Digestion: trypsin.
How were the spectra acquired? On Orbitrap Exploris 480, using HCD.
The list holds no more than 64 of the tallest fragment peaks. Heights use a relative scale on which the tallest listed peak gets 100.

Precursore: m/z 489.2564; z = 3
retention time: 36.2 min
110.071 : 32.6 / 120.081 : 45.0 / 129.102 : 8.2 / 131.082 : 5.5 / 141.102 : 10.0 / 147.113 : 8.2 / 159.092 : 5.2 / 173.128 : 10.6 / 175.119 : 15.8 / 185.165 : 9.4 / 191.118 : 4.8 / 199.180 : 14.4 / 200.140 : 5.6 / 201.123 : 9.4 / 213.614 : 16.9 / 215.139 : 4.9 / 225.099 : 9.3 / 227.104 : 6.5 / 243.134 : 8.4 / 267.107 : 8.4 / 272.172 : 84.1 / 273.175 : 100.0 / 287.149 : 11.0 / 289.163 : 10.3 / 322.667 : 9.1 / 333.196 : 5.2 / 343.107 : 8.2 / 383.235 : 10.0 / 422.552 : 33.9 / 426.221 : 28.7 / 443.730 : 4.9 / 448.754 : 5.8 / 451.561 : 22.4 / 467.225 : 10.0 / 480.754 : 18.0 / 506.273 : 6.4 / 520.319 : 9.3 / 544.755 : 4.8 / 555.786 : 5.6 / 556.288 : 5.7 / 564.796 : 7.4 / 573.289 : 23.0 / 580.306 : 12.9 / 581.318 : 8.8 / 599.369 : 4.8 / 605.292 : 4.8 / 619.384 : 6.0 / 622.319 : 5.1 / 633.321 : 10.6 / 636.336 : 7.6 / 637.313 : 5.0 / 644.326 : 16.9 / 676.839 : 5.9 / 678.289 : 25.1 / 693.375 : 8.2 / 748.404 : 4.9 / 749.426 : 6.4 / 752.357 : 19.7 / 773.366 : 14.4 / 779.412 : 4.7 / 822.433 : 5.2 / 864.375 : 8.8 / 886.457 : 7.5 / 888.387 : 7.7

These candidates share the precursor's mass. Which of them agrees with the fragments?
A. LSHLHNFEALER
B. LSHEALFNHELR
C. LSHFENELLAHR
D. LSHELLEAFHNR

D fits best.

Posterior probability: 99%
Peak annotations:
175.119,y1
289.163,y2
426.221,y3
213.614,y3++
573.289,y4
287.149,y4++
644.326,y5
322.667,y5++
773.366,y6
886.457,y7
443.730,y7++
564.796,y9++
633.321,y10++
422.552,y10+++
676.839,y11++
451.561,y11+++
201.123,b2
467.225,b4
580.306,b5
822.433,b7
555.786,y9-H2O++
173.128,a2
110.071,immonium H
120.081,immonium F
556.288,y9-H2O++ 13C